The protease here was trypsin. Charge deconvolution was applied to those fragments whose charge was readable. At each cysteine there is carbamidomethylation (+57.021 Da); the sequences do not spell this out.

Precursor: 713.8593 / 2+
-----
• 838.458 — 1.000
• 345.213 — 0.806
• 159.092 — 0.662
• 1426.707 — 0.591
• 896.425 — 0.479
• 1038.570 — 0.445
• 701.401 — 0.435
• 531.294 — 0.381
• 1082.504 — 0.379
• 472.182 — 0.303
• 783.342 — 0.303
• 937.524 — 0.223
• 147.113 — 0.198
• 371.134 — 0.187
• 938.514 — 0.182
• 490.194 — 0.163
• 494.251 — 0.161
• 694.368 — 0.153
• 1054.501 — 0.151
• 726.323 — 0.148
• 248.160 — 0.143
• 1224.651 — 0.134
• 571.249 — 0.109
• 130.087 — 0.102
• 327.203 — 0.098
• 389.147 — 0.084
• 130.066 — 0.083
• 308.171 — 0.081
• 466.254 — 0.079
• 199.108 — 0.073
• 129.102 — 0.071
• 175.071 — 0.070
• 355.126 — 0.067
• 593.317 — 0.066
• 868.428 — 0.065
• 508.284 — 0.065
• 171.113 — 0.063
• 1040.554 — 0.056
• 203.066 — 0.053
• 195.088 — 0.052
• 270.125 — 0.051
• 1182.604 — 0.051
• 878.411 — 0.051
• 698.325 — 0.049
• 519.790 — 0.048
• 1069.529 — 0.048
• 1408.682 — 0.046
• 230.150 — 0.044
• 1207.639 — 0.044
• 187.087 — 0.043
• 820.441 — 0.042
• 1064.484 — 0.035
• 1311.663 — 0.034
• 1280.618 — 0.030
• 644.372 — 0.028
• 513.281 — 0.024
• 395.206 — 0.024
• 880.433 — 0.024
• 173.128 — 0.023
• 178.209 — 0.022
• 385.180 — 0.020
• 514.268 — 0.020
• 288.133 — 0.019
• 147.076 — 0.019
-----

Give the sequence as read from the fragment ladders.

The precursor ion (m/z 713.8593, charge 2+) has a neutral mass of 1425.704 Da.

The y series is read from the C-terminus and starts from water plus a proton (19.018):
y1 147.113: +128.095 = K
y2 248.160: +101.047 = T
y3 345.213: +97.053 = P
y4 531.294: +186.081 = W
y5 644.372: +113.078 = L/I
y6 701.401: +57.029 = G
y7 838.458: +137.057 = H
y8 937.524: +99.066 = V
y9 1038.570: +101.046 = T
y10 1224.651: +186.081 = W
Last y ion to MH+: 202.06 = a gap, perhaps A + M, or D + S

b series | from N-terminus | start H+ (1.007):
b2 203.066: +202.059 = a gap, perhaps A + M, or D + S
b3 389.147: +186.081 = W
b4 490.194: +101.047 = T
b6 726.323: +236.129 = a gap, perhaps H + V
b7 783.342: +57.019 = G
b8 896.425: +113.083 = L/I
b9 1082.504: +186.079 = W
b11 1280.618: +198.114 = a gap, perhaps P + T
From the last b ion to the whole peptide (MH+, less water): 128.08 = K

These steps get as far as <gap 202.059>WTVHGLWPTK, leaving the gaps open. L = Leu or Ile.

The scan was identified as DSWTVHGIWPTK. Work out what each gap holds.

The gap of 202.059 is DS, calculated 202.059.
Calculated mass 1425.704 Da; observed 1425.704 Da.

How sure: confident
Marked peaks: 129.102 [y1-H2O] | 130.087 [y1-NH3] | 147.113 [y1] | 159.092 [immonium W] | 171.113 [int GI] | 175.071 [a2] | 195.088 [int HG] | 199.108 [int PT] | 203.066 [b2] | 230.150 [y2-H2O] | 248.160 [y2] | 270.125 [int WT-H2O] | 288.133 [int WT] | 308.171 [int HGI] | 327.203 [y3-H2O] | 345.213 [y3] | 371.134 [b3-H2O] | 389.147 [b3] | 395.206 [int TVHG] | 472.182 [b4-H2O] | 490.194 [b4] | 494.251 [int HGIW] | 513.281 [y4-H2O] | 514.268 [y4-NH3] | 519.790 [y9^2+] | 531.294 [y4] | 571.249 [b5-H2O] | 644.372 [y5] | 698.325 [a6] | 701.401 [y6] | 726.323 [b6] | 783.342 [b7] | 820.441 [y7-H2O] | 838.458 [y7] | 868.428 [a8] | 878.411 [b8-H2O] | 896.425 [b8] | 937.524 [y8] | 1038.570 [y9] | 1064.484 [b9-H2O] | 1082.504 [b9] | 1207.639 [y10-NH3] | 1224.651 [y10] | 1280.618 [b11] | 1426.707 [precursor]